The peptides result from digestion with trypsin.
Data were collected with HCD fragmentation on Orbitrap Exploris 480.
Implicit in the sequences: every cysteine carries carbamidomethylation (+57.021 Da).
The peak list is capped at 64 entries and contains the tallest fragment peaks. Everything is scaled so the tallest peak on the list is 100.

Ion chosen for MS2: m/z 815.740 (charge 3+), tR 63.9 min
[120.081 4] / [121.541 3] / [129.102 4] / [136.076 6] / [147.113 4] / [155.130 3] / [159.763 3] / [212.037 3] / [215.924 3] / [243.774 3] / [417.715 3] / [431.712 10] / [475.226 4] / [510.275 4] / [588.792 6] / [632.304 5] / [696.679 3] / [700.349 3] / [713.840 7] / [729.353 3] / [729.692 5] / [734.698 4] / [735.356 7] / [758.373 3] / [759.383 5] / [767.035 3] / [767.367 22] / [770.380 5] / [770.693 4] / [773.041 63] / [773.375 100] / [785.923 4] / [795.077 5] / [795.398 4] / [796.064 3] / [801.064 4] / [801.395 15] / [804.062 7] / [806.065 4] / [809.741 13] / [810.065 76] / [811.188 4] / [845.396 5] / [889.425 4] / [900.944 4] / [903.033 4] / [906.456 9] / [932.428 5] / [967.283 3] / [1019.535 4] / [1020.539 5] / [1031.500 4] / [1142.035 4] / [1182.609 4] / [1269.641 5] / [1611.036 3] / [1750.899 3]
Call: [+42.0106]-TNRRYESVQSYLFNNRNNK 99%
Modifications: acetylation on the N-terminus
Theoretical neutral mass: 2444.1945 Da
Share of listed intensity explained: 39%
Cleavages seen: 9 of 18
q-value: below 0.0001
Precursor neutral mass: 2444.198 Da
Peak annotations: 120.08 immonium F, 129.10 y1-H2O, 136.08 immonium Y, 147.11 y1, 431.71 b6^2+, 475.23 b7^2+, 510.28 y8^2+, 588.79 b9^2+, 632.30 b10^2+, 713.84 b11^2+, 759.38 y6, 770.38 b12^2+, 809.74 precursor-H2O^3+, 810.07 precursor-NH3^3+, 845.40 b6-NH3, 889.43 y7-NH3, 900.94 b14^2+, 906.46 y7, 932.43 b7-NH3, 1019.54 y8, 1020.54 y8 iso1, 1031.50 b8-NH3, 1182.61 y9, 1269.64 y10